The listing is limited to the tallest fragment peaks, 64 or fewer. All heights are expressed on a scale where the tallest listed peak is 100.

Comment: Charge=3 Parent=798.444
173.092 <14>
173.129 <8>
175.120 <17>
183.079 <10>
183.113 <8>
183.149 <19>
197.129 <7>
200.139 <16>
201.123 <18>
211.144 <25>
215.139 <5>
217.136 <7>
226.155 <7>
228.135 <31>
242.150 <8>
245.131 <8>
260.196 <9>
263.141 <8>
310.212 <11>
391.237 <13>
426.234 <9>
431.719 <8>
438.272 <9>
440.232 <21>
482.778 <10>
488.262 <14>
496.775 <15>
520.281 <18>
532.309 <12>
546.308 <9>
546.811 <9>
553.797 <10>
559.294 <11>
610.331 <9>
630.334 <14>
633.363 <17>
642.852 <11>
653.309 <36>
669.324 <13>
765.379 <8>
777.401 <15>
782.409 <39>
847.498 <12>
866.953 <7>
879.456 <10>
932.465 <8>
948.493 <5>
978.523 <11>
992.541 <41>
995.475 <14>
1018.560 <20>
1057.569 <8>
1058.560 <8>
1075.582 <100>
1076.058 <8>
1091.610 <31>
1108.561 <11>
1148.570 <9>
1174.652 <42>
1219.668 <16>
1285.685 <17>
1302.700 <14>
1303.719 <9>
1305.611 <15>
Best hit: LPKEENAPLVQVGGNTLLEMIK
Confidence in the match: 99%
Chemical formula: C106H181N27O33S | Theoretical neutral mass: 2392.3036 Da | Share of listed intensity explained: 68% | Backbone bonds with an ion: 13 of 21 | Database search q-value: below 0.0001 | Source protein: Beta sliding clamp (dnaN, Q1DFQ6) | Residues: 118-139 | Observed mass: 2392.310 Da
Peak identities:
* 1075.582 = y(10)
* 1174.652 = y(11)
* 992.541 = b(9)
* 782.409 = b(7)
* 1091.610 = b(10)
* 228.135 = VQ internal
* 211.144 = b(2)
* 440.232 = b(8)²⁺
* 1018.560 = y(9)
* 183.149 = a(2)
* 520.281 = y(4)
* 633.363 = y(5)
* 1285.685 = y(12)-NH3
* 1219.668 = b(11)
* 200.139 = VQ-CO internal
* 496.775 = b(9)²⁺
* 1302.700 = y(12)
* 488.262 = b(9)-NH3²⁺
* 391.237 = y(3)
* 669.324 = PKEENA internal
* 847.498 = y(7)
* 310.212 = PLV internal
* 642.852 = y(12)-H2O²⁺
* 879.456 = b(8)
* 546.811 = b(10)²⁺ 13C
* 546.308 = b(10)²⁺
* 438.272 = PLVQ internal
* 260.196 = y(2)
* 765.379 = b(7)-NH3
* 1057.569 = y(10)-H2O
* 1058.560 = y(10)-NH3
* 431.719 = b(8)-NH3²⁺
* 245.131 = MI internal
* 197.129 = TL-H2O internal
* 226.155 = PK internal
* 217.136 = MI-CO internal
* 215.139 = TL internal

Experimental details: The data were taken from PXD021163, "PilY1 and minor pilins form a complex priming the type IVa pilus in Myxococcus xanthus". Organism: Myxococcus xanthus DK 1622. Sample conditions: strain: DK1622 derivative. Protease used: trypsin. For these measurements the instrument was Q Exactive.